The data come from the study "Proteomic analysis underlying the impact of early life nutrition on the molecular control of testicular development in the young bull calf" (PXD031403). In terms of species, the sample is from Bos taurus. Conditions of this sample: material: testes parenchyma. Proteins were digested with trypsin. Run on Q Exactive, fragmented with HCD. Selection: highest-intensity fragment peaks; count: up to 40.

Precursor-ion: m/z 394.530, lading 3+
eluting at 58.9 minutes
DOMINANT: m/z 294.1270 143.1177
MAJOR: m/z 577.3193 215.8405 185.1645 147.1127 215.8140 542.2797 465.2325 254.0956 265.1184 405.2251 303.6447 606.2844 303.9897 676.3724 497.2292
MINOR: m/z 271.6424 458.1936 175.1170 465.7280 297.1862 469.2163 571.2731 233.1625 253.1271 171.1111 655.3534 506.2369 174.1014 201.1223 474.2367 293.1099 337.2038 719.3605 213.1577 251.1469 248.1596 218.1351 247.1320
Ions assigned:
175.12: y1 +R
469.22: y3 +FM(ox)
606.28: y4 +H
303.64: y4^2
719.36: y5 +L
506.24: y7^2 +EY
171.11: b2 +GL
542.28: y4-CH4SO
271.64: y4-CH4SO^2
474.24: y7-CH4SO^2
497.23: y7-H2O^2
143.12: a2
Possible peptides:
1. GLEYLHFM(ox)R [firm]
Modified residues: oxidation on M8
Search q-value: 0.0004
Measured neutral mass: 1180.568 Da
Order taken from the database: G1-L2, E3-Y4, F7-M8